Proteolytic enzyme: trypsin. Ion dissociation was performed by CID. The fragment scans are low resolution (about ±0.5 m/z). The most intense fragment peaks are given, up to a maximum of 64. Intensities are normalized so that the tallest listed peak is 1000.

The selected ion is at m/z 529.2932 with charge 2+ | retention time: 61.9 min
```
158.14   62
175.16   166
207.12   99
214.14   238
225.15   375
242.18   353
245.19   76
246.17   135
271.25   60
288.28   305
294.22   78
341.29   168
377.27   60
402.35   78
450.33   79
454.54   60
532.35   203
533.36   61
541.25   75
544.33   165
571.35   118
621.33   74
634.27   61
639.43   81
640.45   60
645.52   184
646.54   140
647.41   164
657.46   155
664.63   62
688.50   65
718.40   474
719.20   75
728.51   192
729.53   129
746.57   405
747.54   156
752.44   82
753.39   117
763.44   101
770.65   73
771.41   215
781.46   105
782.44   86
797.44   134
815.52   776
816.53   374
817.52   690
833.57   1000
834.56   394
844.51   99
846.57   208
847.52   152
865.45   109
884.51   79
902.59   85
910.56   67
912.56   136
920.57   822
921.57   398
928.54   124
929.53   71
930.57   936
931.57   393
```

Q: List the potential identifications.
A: HSSTILMIR
Estimated confidence: 0.99

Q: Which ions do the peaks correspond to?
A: [(158.14, "y1-NH3"), (175.16, "y1"), (207.12, "b2-H2O"), (225.15, "b2"), (271.25, "y2-NH3"), (288.28, "y2"), (294.22, "b3-H2O"), (402.35, "y3-NH3"), (532.35, "y4"), (533.36, "y4 13C"), (621.33, "b6-H2O"), (639.43, "b6"), (645.52, "y5"), (728.51, "y6-H2O"), (746.57, "y6"), (747.54, "y6 13C"), (752.44, "b7-H2O"), (833.57, "y7"), (834.56, "y7 13C"), (865.45, "b8-H2O"), (902.59, "y8-H2O"), (920.57, "y8"), (921.57, "y8 13C")]